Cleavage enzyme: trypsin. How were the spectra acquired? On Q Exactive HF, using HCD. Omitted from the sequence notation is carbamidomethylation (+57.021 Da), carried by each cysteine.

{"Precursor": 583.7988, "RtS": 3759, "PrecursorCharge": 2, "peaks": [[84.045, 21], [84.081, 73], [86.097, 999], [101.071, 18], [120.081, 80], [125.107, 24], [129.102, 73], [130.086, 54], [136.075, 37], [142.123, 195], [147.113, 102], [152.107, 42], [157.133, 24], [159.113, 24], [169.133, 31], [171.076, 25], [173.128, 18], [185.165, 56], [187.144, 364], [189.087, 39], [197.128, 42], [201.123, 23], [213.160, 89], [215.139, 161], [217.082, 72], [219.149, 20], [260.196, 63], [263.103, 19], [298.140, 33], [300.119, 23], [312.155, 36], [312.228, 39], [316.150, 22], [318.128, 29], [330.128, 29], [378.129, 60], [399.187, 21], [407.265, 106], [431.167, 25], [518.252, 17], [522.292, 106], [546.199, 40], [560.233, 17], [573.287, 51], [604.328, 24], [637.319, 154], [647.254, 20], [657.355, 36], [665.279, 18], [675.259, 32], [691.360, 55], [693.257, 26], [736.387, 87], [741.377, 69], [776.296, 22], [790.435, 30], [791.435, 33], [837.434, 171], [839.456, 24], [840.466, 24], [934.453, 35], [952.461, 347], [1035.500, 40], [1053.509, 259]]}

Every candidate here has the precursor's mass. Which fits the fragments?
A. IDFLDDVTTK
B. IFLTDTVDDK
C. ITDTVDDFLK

Final answer: C, ITDTVDDFLK. A count of matched b and y ions gives 2 for A, 4 for B and 10 for C.

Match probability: 0.99
Fragment annotation: 147.113 (y1) | 260.196 (y2) | 407.265 (y3) | 522.292 (y4) | 637.319 (y5) | 736.387 (y6) | 837.434 (y7) | 952.461 (y8) | 1053.509 (y9) | 215.139 (b2) | 129.102 (y1-H2O) | 130.086 (y1-NH3) | 934.453 (y8-H2O) | 1035.500 (y9-H2O) | 518.252 (y9-H2O++) | 197.128 (b2-H2O) | 312.155 (b3-H2O) | 187.144 (a2) | 173.128 (internal TV-CO) | 189.087 (internal TD-CO) | 201.123 (internal TV) | 217.082 (internal TD) | 263.103 (internal DF) | 298.140 (internal DTV-H2O) | 300.119 (internal TDT-H2O) | 316.150 (internal DTV) | 318.128 (internal TDT) | 330.128 (internal VDD) | 378.129 (internal DDF) | 84.081 (imm. K-NH3) | 86.097 (imm. L/I) | 120.081 (imm. F)
Probable second peptide in the scan: KADLTGAISVVSASDIAK, 3+, precursor 582.66. Ions: 604.328 (y6) | 657.355 (b7) | 691.360 (y7) | 790.435 (y8)